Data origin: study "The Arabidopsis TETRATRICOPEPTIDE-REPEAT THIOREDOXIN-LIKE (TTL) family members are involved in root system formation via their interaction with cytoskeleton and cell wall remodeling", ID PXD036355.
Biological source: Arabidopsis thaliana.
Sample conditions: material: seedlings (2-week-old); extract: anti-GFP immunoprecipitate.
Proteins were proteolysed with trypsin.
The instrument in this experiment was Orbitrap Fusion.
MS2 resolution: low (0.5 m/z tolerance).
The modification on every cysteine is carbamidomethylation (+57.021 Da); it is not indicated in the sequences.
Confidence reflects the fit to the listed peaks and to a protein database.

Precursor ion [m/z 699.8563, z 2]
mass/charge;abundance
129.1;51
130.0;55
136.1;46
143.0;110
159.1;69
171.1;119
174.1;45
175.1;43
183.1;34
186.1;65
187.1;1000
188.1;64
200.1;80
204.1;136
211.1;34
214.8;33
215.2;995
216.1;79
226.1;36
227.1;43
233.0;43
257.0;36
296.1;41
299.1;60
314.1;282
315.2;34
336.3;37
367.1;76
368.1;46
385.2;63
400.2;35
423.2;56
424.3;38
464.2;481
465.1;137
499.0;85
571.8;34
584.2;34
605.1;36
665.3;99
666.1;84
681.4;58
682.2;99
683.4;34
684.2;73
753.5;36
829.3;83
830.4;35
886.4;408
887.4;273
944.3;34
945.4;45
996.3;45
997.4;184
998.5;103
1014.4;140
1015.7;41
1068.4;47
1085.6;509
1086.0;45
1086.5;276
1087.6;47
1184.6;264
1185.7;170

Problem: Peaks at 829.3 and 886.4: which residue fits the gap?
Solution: The interval measures 57.1 and matches glycine (G), residue mass 57.0.

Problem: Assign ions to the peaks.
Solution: y2 +GK = 204.1; y4 +PY = 464.2; y5 +W(diox) = 682.2; y6 +F = 829.3; y7 +G = 886.4; y8 +Q = 1014.4; y9 +A = 1085.6; y10 +V = 1184.6; b2 +TL = 215.2; b3 +V = 314.1; b4 +A = 385.2; y1-H2O = 129.1; y1-NH3 = 130.0; y2-H2O = 186.1; y5-NH3 = 665.3; y8-NH3 = 997.4; y9-NH3 = 1068.4; b3-H2O = 296.1; a2 = 187.1; immonium Y = 136.1; y4+i = 465.1; y5+i = 683.4; y6+i = 830.4; y7+i = 887.4; y8-NH3+i = 998.5; y10+i = 1185.7

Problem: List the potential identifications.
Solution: TLVAQGFW(diox)PYGK
Confidence: 90%

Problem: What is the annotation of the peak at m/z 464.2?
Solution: The peak at m/z 464.2 is the ion y4, which here means the last 4 residues (PYGK), charge 1+.

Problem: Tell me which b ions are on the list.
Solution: b2, b3 and b4.

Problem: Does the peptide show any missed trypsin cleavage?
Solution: There are none.

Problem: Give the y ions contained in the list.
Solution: y2, y4, y5, y6, y7, y8, y9 and y10.